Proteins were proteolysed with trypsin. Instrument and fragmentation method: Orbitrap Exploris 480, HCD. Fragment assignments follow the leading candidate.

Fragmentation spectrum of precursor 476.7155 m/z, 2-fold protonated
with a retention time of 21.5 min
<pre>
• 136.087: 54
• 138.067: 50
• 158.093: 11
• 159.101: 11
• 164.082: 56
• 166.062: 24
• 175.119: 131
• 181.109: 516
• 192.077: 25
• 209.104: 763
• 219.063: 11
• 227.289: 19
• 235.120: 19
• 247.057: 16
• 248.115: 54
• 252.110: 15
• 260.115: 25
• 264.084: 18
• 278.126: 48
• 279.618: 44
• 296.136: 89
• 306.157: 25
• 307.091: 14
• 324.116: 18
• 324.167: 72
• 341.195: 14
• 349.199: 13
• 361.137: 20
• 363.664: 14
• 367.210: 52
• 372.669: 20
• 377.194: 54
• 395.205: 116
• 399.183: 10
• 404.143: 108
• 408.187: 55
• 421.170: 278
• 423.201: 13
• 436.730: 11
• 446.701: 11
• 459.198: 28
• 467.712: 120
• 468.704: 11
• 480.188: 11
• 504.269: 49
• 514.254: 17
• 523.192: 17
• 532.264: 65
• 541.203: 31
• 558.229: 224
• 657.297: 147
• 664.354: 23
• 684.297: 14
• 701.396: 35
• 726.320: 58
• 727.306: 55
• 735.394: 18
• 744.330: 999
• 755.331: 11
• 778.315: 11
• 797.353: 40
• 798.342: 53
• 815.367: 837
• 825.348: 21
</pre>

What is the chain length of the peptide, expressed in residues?
Residues: 8.

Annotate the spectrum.
mz,ion
175.119,y1 +R
324.116,y2 +C[Methylthio]
421.170,y3 +P
558.229,y4 +H
279.618,y4(2+)
657.297,y5 +V
744.330,y6 +S
372.669,y6(2+)
815.367,y7 +A
408.187,y7(2+)
209.104,b2 +HA
296.136,b3 +S
395.205,b4 +V
532.264,b5 +H
778.315,b7 +PC[Methylthio]
158.093,y1-17
307.091,y2-17
404.143,y3-17
541.203,y4-17
726.320,y6-18
727.306,y6-17
363.664,y6-18(2+)
797.353,y7-18
798.342,y7-17
399.183,y7-18(2+)
278.126,b3-18
377.194,b4-18
514.254,b5-18
306.157,b6-18(2+)
181.109,a2
367.210,a4
504.269,a5
467.712,p-18(2+)
219.063,internal PC[Methylthio]-28
235.120,internal HP
247.057,internal PC[Methylthio]
324.167,internal SVH

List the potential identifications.
* HASVHPC[Methylthio]R (very high, 99%)

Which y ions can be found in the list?
y1, y2, y3, y4, y5, y6 and y7.

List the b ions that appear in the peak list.
b2, b3, b4, b5 and b7.

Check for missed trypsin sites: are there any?
No site was missed.